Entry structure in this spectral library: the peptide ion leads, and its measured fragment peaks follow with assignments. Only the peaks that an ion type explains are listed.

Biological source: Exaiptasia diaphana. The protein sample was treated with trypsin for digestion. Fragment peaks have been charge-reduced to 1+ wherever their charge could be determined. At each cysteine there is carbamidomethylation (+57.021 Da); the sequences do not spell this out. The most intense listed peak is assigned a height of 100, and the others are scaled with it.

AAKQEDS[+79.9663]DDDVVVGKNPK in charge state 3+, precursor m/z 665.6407
```text
115.087:6 = a2+
129.103:70 = y1-H2O+
130.087:2 = y1-NH3+
143.082:3 = b2+
147.114:7 = y1+
186.124:11 = internal GK
226.156:8 = y2-H2O+
231.063:2 = internal DD
244.167:19 = y2+
245.079:3 = internal ED
271.178:2 = b3+
285.193:4 = internal VGK
300.167:7 = internal GKN
313.187:3 = y6-NH3++
321.701:4 = y6++
340.201:2 = y3-H2O+
341.184:8 = y3-NH3+
358.210:16 = y3+
381.225:3 = b4-H2O+
384.263:2 = internal VVGK
399.237:35 = b4+
486.307:5 = y4+
528.280:8 = b5+
543.328:83 = y5+
642.396:100 = y6+
643.307:3 = b6+
668.263:6 = b12-H2O++
741.465:60 = y7+
840.534:6 = y8+
942.383:2 = b9-H3PO4+
955.559:3 = y9+
1057.411:53 = b10-H3PO4+
1155.383:20 = b10+
```
Chance of being right: 0.99

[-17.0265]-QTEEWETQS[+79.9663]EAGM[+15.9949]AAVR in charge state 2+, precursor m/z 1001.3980
```text
159.092:48 = immonium W
175.119:55 = y1+
241.082:15 = internal EE-H2O
259.092:27 = internal EE
274.188:32 = y2+
298.118:9 = internal EW-H2O
316.129:34 = internal EW
324.119:10 = b3-H2O+
342.129:27 = b3+
345.224:35 = y3+
416.262:42 = y4+
427.162:8 = internal EEW-H2O
443.177:8 = a4+
445.168:8 = internal EEW
453.162:11 = b4-H2O+
471.172:96 = b4+
556.323:12 = y6-CH4SO+
559.763:9 = y11-H3PO4++
563.299:9 = y5+
620.318:66 = y6+
627.361:10 = y7-CH4SO+
629.258:23 = a5+
657.252:90 = b5+
691.358:44 = y7+
786.294:33 = b6+
820.399:30 = y8+
869.333:14 = b7-H2O+
887.345:22 = b7+
889.422:42 = y9-H3PO4+
923.404:8 = y9-CH4SO+
987.395:56 = y9+
1017.478:40 = y10-H3PO4+
1118.523:100 = y11-H3PO4+
1152.506:10 = y11-CH4SO+
1216.499:94 = y11+
1247.563:23 = y12-H3PO4+
1284.508:8 = b11-H3PO4+
1327.530:38 = y12-H2O+
1345.542:22 = y12+
```
Chance of being right: 0.98